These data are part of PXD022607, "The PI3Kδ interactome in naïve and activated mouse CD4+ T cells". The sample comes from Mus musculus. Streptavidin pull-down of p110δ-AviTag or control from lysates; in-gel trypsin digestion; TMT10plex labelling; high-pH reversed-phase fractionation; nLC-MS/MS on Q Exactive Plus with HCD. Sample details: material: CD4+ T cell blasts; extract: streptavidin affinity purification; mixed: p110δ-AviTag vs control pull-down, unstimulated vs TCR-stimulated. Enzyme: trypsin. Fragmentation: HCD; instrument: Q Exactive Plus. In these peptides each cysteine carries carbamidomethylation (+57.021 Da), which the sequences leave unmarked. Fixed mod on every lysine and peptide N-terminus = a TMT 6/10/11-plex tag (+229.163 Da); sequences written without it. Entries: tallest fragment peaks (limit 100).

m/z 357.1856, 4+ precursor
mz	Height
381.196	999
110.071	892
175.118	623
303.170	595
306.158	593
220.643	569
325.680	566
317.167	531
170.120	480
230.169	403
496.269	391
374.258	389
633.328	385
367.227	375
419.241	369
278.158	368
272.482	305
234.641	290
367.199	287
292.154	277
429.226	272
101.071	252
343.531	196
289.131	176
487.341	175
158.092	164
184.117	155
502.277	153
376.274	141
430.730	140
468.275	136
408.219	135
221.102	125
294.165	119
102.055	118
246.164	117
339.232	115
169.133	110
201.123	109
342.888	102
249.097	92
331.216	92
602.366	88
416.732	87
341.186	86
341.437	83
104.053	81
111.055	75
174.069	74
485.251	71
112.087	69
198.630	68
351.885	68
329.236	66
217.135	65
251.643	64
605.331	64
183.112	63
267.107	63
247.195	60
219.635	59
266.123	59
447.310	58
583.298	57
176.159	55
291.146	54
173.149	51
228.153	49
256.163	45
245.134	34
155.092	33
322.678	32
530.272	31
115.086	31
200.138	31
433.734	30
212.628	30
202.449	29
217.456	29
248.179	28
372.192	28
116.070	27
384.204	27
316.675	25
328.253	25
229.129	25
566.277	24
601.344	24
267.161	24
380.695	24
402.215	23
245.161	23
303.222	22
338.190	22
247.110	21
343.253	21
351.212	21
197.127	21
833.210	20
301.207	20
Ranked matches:
1. HEHQVM[+15.9949]LMR [0.99]
PTMs: oxidation on M6
Calculated mass: 1424.7220 Da
Error: -6.1 ppm
Intensity explained: 50%
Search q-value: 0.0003
Taxon: Mus musculus
Order not shown by the fragments: none
Marked peaks:
101.071  Q immonium
102.055  E immonium
104.053  M immonium
110.071  H immonium
112.087  R-17 immonium
158.092  y1-17
175.118  y1
184.117  b1(2+)
230.169  whole tag
247.110  VM[+15.9949] internal
249.097  EH-18 internal
266.123  HQ internal
267.107  EH internal
289.131  y2-17
306.158  y2
317.167  b3(2+)
339.232  a1
341.186  parent-64(4+)
341.437  parent-64(4+)+i
367.227  b1
372.192  b4-18(2+)
381.196  b4(2+)
402.215  y3-17
419.241  y3
430.730  b5(2+)
468.275  a2
496.269  b2
502.277  y4-64
566.277  y4
601.344  y5-64
605.331  a3
633.328  b3